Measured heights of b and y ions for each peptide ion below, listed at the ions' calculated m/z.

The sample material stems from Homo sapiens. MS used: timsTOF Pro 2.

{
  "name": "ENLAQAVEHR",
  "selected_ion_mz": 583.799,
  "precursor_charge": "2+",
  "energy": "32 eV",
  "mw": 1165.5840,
  "peaks": [[244.09, 76, "b2"], [357.18, 77, "b3"], [441.22, 50, "y3"], [611.33, 66, "y5"], [726.38, 72, "b7"], [739.38, 100, "y6"], [810.42, 63, "y7"], [855.42, 75, "b8"], [923.51, 39, "y8"]]
}

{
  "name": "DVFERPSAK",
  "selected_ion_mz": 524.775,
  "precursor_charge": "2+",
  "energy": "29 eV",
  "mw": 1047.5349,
  "peaks": [[362.17, 44, "b3"], [402.23, 63, "y4"], [491.21, 58, "b4"], [558.34, 39, "y5"], [647.31, 35, "b5"], [687.38, 97, "y6"], [744.37, 100, "b6"], [834.45, 83, "y7"], [902.44, 38, "b8"]]
}

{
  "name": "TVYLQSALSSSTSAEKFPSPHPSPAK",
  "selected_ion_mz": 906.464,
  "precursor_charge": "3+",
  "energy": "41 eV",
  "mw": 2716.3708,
  "peaks": [[364.19, 43, "b3"], [459.25, 41, "y9^2"], [477.27, 41, "b4"], [499.29, 76, "y5"], [605.33, 54, "b5"], [692.36, 5, "b6"], [978.00, 60, "y19^2"], [1013.52, 94, "y20^2"], [1057.03, 49, "y21^2"], [1110.05, 70, "b21^2"], [1121.06, 49, "y22^2"], [1177.60, 66, "y23^2"], [1250.62, 26, "b24^2"], [1259.13, 100, "y24^2"]]
}